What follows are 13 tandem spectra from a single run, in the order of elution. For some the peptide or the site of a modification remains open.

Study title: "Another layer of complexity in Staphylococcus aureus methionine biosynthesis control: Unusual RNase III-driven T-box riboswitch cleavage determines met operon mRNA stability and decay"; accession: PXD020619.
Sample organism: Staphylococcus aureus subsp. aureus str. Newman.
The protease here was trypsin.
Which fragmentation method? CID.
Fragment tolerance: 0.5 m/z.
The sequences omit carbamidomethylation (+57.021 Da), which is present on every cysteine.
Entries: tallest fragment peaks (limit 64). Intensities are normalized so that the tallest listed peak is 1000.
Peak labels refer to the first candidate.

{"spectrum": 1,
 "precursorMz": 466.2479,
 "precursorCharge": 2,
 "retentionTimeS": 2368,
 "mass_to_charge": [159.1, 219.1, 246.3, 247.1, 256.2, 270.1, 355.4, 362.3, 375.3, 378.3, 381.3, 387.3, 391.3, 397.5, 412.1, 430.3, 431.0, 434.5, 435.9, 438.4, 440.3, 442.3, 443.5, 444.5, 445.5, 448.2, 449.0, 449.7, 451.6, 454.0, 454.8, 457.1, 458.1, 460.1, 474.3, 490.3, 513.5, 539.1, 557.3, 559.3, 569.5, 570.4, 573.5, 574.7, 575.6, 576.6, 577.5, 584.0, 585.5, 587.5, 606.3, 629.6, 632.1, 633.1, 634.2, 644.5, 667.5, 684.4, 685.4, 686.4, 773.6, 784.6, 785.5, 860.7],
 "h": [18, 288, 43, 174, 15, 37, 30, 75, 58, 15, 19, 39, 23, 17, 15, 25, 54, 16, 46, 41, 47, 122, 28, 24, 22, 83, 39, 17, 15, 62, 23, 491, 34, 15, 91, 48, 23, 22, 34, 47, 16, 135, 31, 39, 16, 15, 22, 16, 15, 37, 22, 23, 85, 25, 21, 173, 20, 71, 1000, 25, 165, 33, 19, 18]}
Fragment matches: 256.2 = y(2)+ +AR[+10.0083], 355.4 = y(3)+ +V, 442.3 = y(4)+ +S, 513.5 = y(5)+ +A, 570.4 = y(6)+ +G, 685.4 = y(7)+ +D, 784.6 = y(8)+ +V, 247.1 = b(2)+ +FV, 362.3 = b(3)+ +D, 490.3 = b(5)+ +GA, 559.3 = b(6)-H2O+, 219.1 = a(2)+, 391.3 = a(4)+, 457.1 = precursor-H2O++, 443.5 = y(4)+ 13C, 686.4 = y(7)+ 13C, 785.5 = y(8)+ 13C
Rank 1: FVDGASVAR[+10.0083] [almost certain]
Monoisotopic mass: 930.4798 Da | Cleavages seen: 7 of 8 | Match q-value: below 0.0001 | From protein: L-threonine dehydratase biosynthetic IlvA (ilvA, Q99SJ1) | Protein's organism: Staphylococcus aureus | Stretches of unproven order: A8-R9

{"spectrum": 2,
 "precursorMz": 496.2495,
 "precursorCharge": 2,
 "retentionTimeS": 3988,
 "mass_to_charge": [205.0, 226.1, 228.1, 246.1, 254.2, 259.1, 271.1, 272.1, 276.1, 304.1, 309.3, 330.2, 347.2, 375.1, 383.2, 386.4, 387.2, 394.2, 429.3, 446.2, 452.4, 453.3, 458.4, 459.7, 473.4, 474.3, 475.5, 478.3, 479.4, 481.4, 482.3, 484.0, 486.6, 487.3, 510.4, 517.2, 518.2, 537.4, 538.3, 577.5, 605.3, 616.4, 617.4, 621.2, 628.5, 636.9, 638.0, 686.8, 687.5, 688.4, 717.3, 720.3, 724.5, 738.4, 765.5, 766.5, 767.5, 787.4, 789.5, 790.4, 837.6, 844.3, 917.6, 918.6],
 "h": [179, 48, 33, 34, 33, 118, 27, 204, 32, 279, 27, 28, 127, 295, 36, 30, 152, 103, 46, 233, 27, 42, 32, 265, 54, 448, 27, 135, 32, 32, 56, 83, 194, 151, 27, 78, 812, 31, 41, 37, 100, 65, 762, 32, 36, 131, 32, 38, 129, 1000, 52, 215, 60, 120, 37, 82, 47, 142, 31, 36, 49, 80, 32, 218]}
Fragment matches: 272.1 = y(2)+ +SR[+10.0083], 387.2 = y(3)+ +D, 518.2 = y(4)+ +M, 617.4 = y(5)+ +V, 309.3 = y(5)++, 688.4 = y(6)+ +A, 787.4 = y(7)+ +V, 394.2 = y(7)++, 844.3 = y(8)+ +G, 205.0 = b(2)+ +FG, 304.1 = b(3)+ +V, 375.1 = b(4)+ +A, 474.3 = b(5)+ +V, 605.3 = b(6)+ +M, 720.3 = b(7)+ +D, 254.2 = y(2)-H2O+, 276.1 = a(3)+, 347.2 = a(4)+, 446.2 = a(5)+, 487.3 = precursor-H2O++, 475.5 = b(5)+ 13C
Rank 1: FGVAVMDSR[+10.0083] [almost certain]
Monoisotopic mass: 990.4832 Da | Cleavages seen: 7 of 8 | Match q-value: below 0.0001 | From protein: Acetyl-coenzyme A carboxylase carboxyl transferase subunit beta (accD, A6QHN5) | Protein's organism: Staphylococcus aureus | Stretches of unproven order: S8-R9

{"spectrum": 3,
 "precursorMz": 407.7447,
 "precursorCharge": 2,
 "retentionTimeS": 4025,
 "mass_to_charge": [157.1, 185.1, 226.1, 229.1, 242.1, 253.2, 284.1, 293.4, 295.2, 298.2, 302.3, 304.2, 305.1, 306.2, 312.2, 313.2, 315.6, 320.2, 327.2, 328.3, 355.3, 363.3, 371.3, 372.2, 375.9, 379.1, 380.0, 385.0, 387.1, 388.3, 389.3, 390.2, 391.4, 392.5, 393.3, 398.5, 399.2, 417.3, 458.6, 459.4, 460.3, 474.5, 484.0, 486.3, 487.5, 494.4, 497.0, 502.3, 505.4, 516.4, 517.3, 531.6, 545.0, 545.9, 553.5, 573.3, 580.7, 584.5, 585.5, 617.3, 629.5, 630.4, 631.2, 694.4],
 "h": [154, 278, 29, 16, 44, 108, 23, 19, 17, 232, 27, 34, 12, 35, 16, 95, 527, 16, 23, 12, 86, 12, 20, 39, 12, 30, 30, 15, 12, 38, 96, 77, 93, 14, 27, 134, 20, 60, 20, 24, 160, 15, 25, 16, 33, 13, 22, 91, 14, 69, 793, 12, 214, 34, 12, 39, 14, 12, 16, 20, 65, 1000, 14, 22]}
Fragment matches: 242.1 = y(2)+ +GR[+10.0083], 313.2 = y(3)+ +A, 460.3 = y(4)+ +F, 517.3 = y(5)+ +G, 630.4 = y(6)+ +I, 315.6 = y(6)++, 372.2 = y(7)++ +L, 298.2 = b(3)+ +ALI, 355.3 = b(4)+ +G, 502.3 = b(5)+ +F, 573.3 = b(6)+ +A, 157.1 = a(2)+, 327.2 = a(4)+, 185.1 = y(1)+ or b(2)+, 398.5 = precursor-H2O++, 631.2 = y(6)+ 13C
Rank 1: ALIGFAGR[+10.0083] [almost certain]
Monoisotopic mass: 813.4736 Da | Cleavages seen: 6 of 7 | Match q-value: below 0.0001 | From protein: Acetyl-coenzyme A carboxylase carboxyl transferase subunit beta (accD, A6QHN5) | Protein's organism: Staphylococcus aureus | Stretches of unproven order: G7-R8

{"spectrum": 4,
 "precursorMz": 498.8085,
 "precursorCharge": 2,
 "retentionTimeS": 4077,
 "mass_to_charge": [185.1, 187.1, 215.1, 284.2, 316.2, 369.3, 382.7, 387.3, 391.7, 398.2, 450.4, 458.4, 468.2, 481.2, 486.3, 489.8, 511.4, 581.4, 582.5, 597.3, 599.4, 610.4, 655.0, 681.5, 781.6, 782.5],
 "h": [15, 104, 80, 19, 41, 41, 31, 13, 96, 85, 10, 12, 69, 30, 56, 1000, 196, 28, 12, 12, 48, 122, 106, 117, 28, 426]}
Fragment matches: 185.1 = y(1)+ +R[+10.0083], 284.2 = y(2)+ +V, 398.2 = y(3)+ +N, 511.4 = y(4)+ +L, 610.4 = y(5)+ +V, 681.5 = y(6)+ +A, 782.5 = y(7)+ +T, 391.7 = y(7)++, 215.1 = b(2)+ +TL, 316.2 = b(3)+ +T, 387.3 = b(4)+ +A, 486.3 = b(5)+ +V, 599.4 = b(6)+ +L, 369.3 = b(4)-H2O+, 468.2 = b(5)-H2O+, 581.4 = b(6)-H2O+, 187.1 = a(2)+, 489.8 = precursor-H2O++, 582.5 = b(6)-H2O+ 13C
Rank 1: TLTAVLNVR[+10.0083] [almost certain]
Monoisotopic mass: 995.6003 Da | Cleavages seen: 7 of 8 | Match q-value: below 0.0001 | From protein: Uncharacterized protein SAV1875 (SAV1875, P0A0K0) | Protein's organism: Staphylococcus aureus | Stretches of unproven order: T1-L2

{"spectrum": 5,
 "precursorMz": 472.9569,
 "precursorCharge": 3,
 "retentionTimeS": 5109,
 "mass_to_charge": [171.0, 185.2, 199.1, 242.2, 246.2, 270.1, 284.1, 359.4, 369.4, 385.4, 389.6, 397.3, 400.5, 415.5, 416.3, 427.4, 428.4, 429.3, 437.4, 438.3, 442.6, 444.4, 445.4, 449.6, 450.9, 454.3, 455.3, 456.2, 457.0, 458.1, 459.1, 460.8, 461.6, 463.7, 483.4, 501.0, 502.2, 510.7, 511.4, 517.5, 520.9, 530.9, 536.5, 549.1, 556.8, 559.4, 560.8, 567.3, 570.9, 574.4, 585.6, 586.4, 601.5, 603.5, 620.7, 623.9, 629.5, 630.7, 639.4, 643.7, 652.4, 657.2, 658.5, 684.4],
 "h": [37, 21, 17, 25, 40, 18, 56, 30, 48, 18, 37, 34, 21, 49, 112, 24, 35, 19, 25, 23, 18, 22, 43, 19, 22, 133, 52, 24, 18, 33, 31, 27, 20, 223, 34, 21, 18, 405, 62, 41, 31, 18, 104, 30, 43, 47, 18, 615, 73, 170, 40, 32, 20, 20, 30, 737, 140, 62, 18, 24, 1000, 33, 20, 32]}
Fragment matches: 185.2 = y(1)+ +R[+10.0083], 454.3 = y(7)++, 510.7 = y(8)++ +L, 567.3 = y(9)++ +L, 623.9 = y(10)++ +L, 652.4 = y(11)++ +G
Rank 1: LGLLLELNK[+8.0142]TER[+10.0083] [almost certain]
Monoisotopic mass: 1415.8467 Da | Cleavages seen: 6 of 11 | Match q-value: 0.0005 | From protein: Luciferase-like monooxygenase (NWMN_0331, A0A0H3K666) | Protein's organism: Staphylococcus aureus | Stretches of unproven order: E6-E11

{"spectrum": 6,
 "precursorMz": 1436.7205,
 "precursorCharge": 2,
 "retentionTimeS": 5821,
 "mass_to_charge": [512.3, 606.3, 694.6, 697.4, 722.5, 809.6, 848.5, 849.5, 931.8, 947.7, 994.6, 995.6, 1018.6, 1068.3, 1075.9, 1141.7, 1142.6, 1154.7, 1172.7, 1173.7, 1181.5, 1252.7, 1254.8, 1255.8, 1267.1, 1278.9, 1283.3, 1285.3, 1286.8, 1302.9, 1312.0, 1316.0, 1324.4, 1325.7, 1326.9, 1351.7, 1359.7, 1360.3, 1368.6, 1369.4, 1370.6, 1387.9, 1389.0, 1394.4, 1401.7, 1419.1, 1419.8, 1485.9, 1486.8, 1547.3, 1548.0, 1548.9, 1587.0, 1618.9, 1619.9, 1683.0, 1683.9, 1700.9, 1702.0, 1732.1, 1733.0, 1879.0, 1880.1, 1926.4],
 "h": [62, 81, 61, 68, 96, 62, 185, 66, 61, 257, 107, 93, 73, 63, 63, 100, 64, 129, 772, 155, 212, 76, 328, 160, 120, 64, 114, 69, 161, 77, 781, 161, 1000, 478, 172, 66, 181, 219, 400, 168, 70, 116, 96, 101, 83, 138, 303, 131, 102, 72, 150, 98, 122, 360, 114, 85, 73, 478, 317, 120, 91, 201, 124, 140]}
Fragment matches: 606.3 = y(5)+, 947.7 = y(8)+ +VIE, 1075.9 = y(9)+ +Q, 1172.7 = y(10)+ +P, 1286.8 = y(11)+ +N, 1387.9 = y(12)+ +T, 1548.0 = y(13)+ +C, 1618.9 = y(14)+ +A, 1732.1 = y(15)+ +L, 1879.0 = y(16)+ +F, 1181.5 = y(21)++, 1283.3 = y(23)++ +GF, 1312.0 = y(24)++ +G, 1368.6 = y(25)++ +L, 512.3 = b(5)+, 722.5 = b(7)+ +PI, 809.6 = b(8)+ +S, 994.6 = b(10)+ +GQ, 1141.7 = b(11)+ +F, 1254.8 = b(12)+ +L, 1325.7 = b(13)+ +A, 1485.9 = b(14)+ +C, 1587.0 = b(15)+ +T, 1700.9 = b(16)+ +N, 1324.4 = b(24)++, 1154.7 = y(10)-H2O+, 1302.9 = y(24)-H2O++, 1683.0 = b(16)-H2O+, 694.6 = a(7)+, 848.5 = y(7)+ or b(9)-H2O+, 1142.6 = b(11)+ 13C, 1173.7 = y(10)+ 13C, 1255.8 = b(12)+ 13C, 1326.9 = b(13)+ 13C, 1389.0 = y(12)+ 13C, 1486.8 = b(14)+ 13C, 1548.9 = y(13)+ 13C, 1619.9 = y(14)+ 13C, 1702.0 = b(16)+ 13C, 1733.0 = y(15)+ 13C, 1880.1 = y(16)+ 13C
Rank 1: HLGGFPISGQFLACTNPQVIEQHDAK[+8.0142] [almost certain]
Monoisotopic mass: 2871.4217 Da | Cleavages seen: 17 of 25 | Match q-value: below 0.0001 | From protein: Probable malate:quinone oxidoreductase 2 (mqo2, P65424) | Protein's organism: Staphylococcus aureus | Stretches of unproven order: G4-F5, P6-I7, G9-Q10, V19-E21, Q22-D24, A25-K26

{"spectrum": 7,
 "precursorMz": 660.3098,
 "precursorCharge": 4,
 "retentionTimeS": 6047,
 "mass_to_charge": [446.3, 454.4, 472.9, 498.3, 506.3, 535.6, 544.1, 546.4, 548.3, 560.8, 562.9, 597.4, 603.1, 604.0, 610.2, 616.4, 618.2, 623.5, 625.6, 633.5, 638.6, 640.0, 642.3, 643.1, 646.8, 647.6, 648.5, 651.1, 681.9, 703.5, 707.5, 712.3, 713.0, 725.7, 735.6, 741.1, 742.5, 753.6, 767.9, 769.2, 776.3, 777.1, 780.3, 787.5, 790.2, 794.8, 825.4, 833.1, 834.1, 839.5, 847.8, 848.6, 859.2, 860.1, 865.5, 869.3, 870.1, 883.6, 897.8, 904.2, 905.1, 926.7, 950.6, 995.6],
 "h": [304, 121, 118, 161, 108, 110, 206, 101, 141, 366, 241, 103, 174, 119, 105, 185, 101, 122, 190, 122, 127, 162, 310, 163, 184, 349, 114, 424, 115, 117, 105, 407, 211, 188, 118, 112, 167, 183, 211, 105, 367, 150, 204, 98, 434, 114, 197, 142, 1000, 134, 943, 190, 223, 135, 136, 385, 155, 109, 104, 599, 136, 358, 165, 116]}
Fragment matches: 548.3 = y(4)+, 995.6 = y(8)+, 712.3 = y(11)++ +LWE, 776.3 = y(12)++ +Q, 834.1 = y(13)++ +D, 869.3 = y(14)++ +A, 926.7 = y(15)++ +N
Rank 1: YK[+8.0142]GLGEMNADQLWETTMNPEHR[+10.0083] [highly likely]
Monoisotopic mass: 2637.2071 Da | Cleavages seen: 7 of 21 | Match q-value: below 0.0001 | Stretches of unproven order: Y1-M7, L12-E14, T15-N18, P19-R22

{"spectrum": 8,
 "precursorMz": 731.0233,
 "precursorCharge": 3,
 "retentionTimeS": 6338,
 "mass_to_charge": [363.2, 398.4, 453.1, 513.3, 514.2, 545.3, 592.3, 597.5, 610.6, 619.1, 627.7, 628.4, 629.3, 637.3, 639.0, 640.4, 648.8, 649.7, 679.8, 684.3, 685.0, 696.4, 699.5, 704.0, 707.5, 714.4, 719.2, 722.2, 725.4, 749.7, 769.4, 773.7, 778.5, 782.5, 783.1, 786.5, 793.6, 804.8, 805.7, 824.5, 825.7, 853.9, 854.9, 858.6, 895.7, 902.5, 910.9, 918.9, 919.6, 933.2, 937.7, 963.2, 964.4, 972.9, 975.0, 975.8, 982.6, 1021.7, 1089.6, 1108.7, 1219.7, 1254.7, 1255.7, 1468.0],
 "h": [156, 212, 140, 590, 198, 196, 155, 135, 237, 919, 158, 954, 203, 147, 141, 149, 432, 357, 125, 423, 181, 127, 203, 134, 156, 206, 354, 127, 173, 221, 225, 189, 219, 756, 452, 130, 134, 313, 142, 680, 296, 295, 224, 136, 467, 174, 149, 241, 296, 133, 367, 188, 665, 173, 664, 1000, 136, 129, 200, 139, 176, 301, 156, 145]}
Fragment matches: 398.4 = y(4)+, 513.3 = y(5)+ +D, 628.4 = y(6)+ +D, 824.5 = y(8)+ +VP, 937.7 = y(9)+ +I, 714.4 = b(7)+, 1254.7 = b(11)+, 627.7 = b(11)++, 684.3 = b(12)++ +I, 782.5 = b(14)++ +VP, 707.5 = y(7)-H2O+, 919.6 = y(9)-H2O+, 640.4 = b(6)-NH3+, 696.4 = b(7)-H2O+, 1089.6 = b(10)-H2O+, 545.3 = b(10)-H2O++, 619.1 = b(11)-H2O++, 773.7 = b(14)-H2O++, 975.8 = y(18)++ or b(18)++, 514.2 = y(5)+ 13C, 629.3 = y(6)+ 13C, 825.7 = y(8)+ 13C, 1255.7 = b(11)+ 13C
Rank 1: QLATNEGYETFIVPDDVGGR[+10.0083] [highly likely]
Monoisotopic mass: 2190.0468 Da | Cleavages seen: 6 of 19 | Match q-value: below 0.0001 | From protein: Glucose-6-phosphate isomerase (pgi, A6QFH3) | Protein's organism: Staphylococcus aureus | Stretches of unproven order: Q1-G7, Y8-F11, V13-P14, V17-R20

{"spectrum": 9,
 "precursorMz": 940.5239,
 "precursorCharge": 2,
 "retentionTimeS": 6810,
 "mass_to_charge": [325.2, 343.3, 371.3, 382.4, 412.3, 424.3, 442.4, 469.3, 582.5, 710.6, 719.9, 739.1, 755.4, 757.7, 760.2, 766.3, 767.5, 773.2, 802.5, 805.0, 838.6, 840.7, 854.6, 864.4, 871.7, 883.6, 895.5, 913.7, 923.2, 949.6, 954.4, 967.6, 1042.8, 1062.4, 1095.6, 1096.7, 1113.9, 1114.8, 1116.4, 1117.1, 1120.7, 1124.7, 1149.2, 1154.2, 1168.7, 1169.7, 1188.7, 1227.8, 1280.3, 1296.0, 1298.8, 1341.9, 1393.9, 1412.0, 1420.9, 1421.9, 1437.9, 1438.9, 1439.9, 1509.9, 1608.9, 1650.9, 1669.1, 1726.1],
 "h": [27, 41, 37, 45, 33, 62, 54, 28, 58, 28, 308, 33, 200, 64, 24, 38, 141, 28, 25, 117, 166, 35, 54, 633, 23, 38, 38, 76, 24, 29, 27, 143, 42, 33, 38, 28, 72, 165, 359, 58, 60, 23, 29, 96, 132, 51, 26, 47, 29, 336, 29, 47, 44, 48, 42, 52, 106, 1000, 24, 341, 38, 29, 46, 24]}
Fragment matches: 325.2 = y(3)+ +LGK[+8.0142], 382.4 = y(4)+ +G, 469.3 = y(5)+ +S, 582.5 = y(6)+ +L, 710.6 = y(7)+ +Q, 767.5 = y(8)+ +G, 838.6 = y(9)+ +A, 967.6 = y(10)+ +E, 1114.8 = y(11)+ +F, 1227.8 = y(12)+ +L, 1341.9 = y(13)+ +N, 1438.9 = y(14)+ +P, 719.9 = y(14)++, 1509.9 = y(15)+ +A, 755.4 = y(15)++, 1608.9 = y(16)+ +V, 805.0 = y(16)++, 854.6 = y(17)++ +V, 371.3 = b(4)+, 442.4 = b(5)+ +A, 913.7 = b(9)+, 1298.8 = b(13)+, 1412.0 = b(14)+ +L, 1669.1 = b(17)+ +SGL, 1726.1 = b(18)+ +G, 949.6 = y(10)-H2O+, 1420.9 = y(14)-H2O+, 1421.9 = y(14)-NH3+, 424.3 = b(5)-H2O+, 1095.6 = b(11)-H2O+, 1393.9 = b(14)-H2O+, 1650.9 = b(17)-H2O+, 343.3 = a(4)+, 1439.9 = y(14)+ 13C
Rank 1: ATVVAPNLFEAGQLSGLGK[+8.0142] [almost certain]
Monoisotopic mass: 1879.0295 Da | Cleavages seen: 17 of 18 | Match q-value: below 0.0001 | From protein: pyridoxal kinase (thiD, A0A0H3K777) | Protein's organism: Staphylococcus aureus | Stretches of unproven order: A1-T2

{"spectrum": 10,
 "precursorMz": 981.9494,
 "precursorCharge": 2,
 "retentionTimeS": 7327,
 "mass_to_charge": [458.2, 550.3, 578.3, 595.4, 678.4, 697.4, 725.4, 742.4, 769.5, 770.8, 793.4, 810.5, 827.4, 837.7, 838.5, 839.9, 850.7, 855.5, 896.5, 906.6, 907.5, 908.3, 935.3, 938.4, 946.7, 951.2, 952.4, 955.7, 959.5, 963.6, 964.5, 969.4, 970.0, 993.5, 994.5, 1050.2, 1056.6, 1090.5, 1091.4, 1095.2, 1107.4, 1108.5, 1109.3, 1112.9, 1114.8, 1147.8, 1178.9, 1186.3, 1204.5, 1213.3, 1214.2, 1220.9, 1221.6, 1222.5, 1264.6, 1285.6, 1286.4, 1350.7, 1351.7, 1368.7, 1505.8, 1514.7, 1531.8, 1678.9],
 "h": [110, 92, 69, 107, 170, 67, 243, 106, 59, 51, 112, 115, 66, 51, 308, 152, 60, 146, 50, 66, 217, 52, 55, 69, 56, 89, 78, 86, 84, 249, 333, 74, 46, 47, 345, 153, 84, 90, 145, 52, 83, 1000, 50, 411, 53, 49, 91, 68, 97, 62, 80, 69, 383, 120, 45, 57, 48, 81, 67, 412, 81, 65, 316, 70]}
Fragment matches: 458.2 = y(4)+, 678.4 = y(6)+ +GY, 793.4 = y(7)+ +D, 907.5 = y(8)+ +N, 994.5 = y(9)+ +S, 1108.5 = y(10)+ +N, 1221.6 = y(11)+ +I, 1368.7 = y(12)+ +F, 1531.8 = y(13)+ +Y, 1678.9 = y(14)+ +F, 839.9 = y(14)++, 896.5 = y(15)++ +I, 595.4 = b(5)+, 742.4 = b(6)+ +F, 855.5 = b(7)+ +I, 1056.6 = b(9)+ +NS, 1285.6 = b(11)+ +ND, 1505.8 = b(13)+ +GY, 1090.5 = y(10)-H2O+, 1091.4 = y(10)-NH3+, 1204.5 = y(11)-NH3+, 1350.7 = y(12)-H2O+, 1514.7 = y(13)-NH3+, 578.3 = b(5)-NH3+, 725.4 = b(6)-NH3+, 838.5 = b(7)-NH3+, 827.4 = a(7)+, 908.3 = y(8)+ 13C, 1109.3 = y(10)+ 13C, 1222.5 = y(11)+ 13C, 1286.4 = b(11)+ 13C
Rank 1: GNIFYFINSNDGYDASR[+10.0083] [almost certain]
Monoisotopic mass: 1961.8783 Da | Cleavages seen: 11 of 16 | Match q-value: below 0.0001 | From protein: UPF0354 protein NWMN_1636 (NWMN_1636, A6QHS6) | Protein's organism: Staphylococcus aureus | Stretches of unproven order: G1-N2, G12-Y13, D14-R17

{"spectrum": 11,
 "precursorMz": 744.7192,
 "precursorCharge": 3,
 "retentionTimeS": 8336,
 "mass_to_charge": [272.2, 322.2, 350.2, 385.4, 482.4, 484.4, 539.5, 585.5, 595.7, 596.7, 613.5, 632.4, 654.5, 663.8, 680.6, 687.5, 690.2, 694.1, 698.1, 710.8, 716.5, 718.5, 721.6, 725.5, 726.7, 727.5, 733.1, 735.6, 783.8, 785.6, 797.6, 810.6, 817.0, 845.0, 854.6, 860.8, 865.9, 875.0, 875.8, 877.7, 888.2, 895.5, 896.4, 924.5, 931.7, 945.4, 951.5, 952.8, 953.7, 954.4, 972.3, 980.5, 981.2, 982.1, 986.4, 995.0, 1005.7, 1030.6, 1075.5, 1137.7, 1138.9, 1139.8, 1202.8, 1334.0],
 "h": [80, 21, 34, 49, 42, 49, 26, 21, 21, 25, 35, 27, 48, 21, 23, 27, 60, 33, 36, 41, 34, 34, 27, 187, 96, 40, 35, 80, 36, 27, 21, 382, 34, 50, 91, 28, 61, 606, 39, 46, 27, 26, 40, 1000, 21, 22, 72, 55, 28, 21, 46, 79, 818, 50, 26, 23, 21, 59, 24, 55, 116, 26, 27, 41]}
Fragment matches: 632.4 = y(11)++, 690.2 = y(12)++ +D, 725.5 = y(13)++ +A, 810.6 = y(15)++ +GL, 875.0 = y(16)++ +E, 924.5 = y(17)++ +V, 981.2 = y(18)++ +I, 272.2 = b(3)+ +DGV, 385.4 = b(4)+ +I, 484.4 = b(5)+ +V, 613.5 = b(6)+ +E, 854.6 = b(9)+ +GLA
Rank 1: DGVIVEGLADALMNHSDLVQK[+8.0142] [highly likely]
Monoisotopic mass: 2231.1347 Da | Cleavages seen: 7 of 20 | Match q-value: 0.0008 | From protein: FeS assembly protein SufD (sufD, A0A0H3KFA1) | Protein's organism: Staphylococcus aureus | Stretches of unproven order: D1-V3, G7-L8, A11-K21

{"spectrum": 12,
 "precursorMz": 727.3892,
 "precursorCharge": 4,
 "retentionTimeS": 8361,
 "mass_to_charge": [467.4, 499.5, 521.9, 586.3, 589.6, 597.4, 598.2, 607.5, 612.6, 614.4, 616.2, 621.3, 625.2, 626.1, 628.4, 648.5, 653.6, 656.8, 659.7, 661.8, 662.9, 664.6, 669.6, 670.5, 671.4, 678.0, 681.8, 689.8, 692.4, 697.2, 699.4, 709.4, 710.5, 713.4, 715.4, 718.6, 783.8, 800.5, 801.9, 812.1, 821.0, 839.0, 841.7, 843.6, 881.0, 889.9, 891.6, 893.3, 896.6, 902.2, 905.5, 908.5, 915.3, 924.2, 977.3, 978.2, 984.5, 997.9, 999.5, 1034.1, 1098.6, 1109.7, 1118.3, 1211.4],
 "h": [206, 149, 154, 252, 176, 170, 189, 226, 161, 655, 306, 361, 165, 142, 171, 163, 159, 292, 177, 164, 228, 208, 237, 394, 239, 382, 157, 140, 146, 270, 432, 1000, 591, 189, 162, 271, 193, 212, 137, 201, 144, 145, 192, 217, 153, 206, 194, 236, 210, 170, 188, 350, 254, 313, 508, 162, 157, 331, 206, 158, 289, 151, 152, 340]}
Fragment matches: none made
Rank 1: unassigned

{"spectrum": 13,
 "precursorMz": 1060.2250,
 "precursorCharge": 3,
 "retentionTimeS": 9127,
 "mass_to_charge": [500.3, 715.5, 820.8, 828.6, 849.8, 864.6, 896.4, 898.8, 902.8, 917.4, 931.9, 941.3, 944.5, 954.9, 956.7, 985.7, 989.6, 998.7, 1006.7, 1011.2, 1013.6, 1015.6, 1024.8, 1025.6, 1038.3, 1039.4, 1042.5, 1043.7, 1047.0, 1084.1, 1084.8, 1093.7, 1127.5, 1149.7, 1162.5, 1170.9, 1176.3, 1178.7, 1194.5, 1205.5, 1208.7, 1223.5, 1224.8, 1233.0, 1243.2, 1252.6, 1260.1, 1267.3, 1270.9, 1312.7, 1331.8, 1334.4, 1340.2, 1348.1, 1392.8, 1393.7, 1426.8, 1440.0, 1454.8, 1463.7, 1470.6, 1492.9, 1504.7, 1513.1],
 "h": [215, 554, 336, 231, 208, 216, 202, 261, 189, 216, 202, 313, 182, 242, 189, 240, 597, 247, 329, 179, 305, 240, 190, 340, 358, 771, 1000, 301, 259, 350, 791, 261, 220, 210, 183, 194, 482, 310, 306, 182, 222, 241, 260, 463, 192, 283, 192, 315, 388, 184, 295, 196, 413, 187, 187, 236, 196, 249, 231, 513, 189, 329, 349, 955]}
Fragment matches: 715.5 = y(6)+, 828.6 = y(7)+ +L, 1013.6 = y(9)+ +NA, 1084.8 = y(10)+ +A, 1270.9 = y(12)+ +SV, 1426.8 = y(14)+ +GV, 931.9 = y(26)+++, 956.7 = b(9)+, 1393.7 = b(13)+, 1492.9 = b(14)+ +V, 820.8 = b(15)++ +F, 998.7 = b(19)++, 1176.3 = b(23)++, 1233.0 = b(24)++ +L, 1513.1 = b(29)++, 1039.4 = b(20)-H2O++, 500.3 = y(4)+ or b(5)+, 1340.2 = y(25)++ or b(26)++
Rank 1: IEGSLEEVVK[+8.0142]DADVFIGVSVANALSQDMVK[+8.0142] [almost certain]
Monoisotopic mass: 3177.6450 Da | Cleavages seen: 13 of 29 | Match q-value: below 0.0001 | From protein: NADP-dependent malic enzyme, malate dehydrogenase (maeB, A0A0H3K8Z1) | Protein's organism: Staphylococcus aureus | Stretches of unproven order: I1-S4, L5-V9, K10-D13, G17-V18, N22-A23, S25-V29